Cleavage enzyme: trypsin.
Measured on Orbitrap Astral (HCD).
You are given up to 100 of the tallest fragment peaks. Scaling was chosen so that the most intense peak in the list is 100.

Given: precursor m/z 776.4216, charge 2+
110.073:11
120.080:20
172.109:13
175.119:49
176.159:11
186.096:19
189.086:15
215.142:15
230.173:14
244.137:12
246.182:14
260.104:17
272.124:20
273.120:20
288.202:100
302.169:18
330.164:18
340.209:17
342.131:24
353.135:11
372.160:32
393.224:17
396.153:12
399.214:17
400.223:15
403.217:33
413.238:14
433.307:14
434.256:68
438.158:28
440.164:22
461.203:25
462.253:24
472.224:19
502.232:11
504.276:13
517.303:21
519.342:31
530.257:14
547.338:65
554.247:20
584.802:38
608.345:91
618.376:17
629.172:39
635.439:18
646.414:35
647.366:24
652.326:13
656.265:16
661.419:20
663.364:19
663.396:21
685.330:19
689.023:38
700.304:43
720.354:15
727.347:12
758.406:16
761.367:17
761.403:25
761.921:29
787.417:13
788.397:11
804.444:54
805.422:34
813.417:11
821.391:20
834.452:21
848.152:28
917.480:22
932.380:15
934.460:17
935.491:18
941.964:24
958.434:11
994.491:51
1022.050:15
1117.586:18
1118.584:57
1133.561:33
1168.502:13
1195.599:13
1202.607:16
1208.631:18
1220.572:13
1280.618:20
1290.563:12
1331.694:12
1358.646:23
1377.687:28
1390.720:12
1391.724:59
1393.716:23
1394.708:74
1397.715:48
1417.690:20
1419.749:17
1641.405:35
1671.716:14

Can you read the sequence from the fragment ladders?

In neutral form, the 2+ precursor at m/z 776.4216 has a mass of 1550.829 Da.

Series: y; read from: C-terminus; start: water plus a proton (19.018):
y1 175.119: +156.101 = R
y2 288.202: +113.083 = L/I
y4 504.276: +216.074 = possibly D + T, or E + S (order not shown)
y? 805.422: +301.146 = a gap of unknown composition
y? 934.460: +129.038 = E
y? 1118.584: +184.124 = possibly A + L/I (order not shown)
Last y ion to whole peptide (MH+): 433.25 = E with the terminal +304.21

Stepping through the b ions from the N-terminus, beginning from a proton (1.007):
b1 434.256: +433.249 = E with the terminal +304.21
b2 547.338: +113.082 = L/I
b3 618.376: +71.038 = A
b? 804.444: +186.068 = possibly W, or A + D, or E + G (order not shown)
b? 935.491: +131.047 = M

b 804.444 plus y 805.422 differs from the neutral mass plus two protons by 57.02 = G
b 935.491 plus y 504.276 differs from the neutral mass plus two protons by 113.08 = L/I

From these steps alone: [TMTpro]-ELAEGML(216.074 Da)LR. L is written for L/I.

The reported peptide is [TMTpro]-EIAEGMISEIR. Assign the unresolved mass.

216.074: SE, 216.075 by calculation
Total: 1550.830 Da calculated, 1550.829 Da from the precursor.

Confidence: very high
Fragment annotation: 175.119 y1; 288.202 y2; 330.164 int(ISE); 400.223 y3-NH3; 403.217 y7^2; 434.256 b1; 461.203 int(MISE); 504.276 y4; 519.342 a2; 547.338 b2; 618.376 b3; 787.417 y7-H2O; 788.397 y7-NH3; 804.444 b5; 805.422 y7; 917.480 b6-H2O; 934.460 y8; 935.491 b6; 1117.586 b8-H2O; 1118.584 y10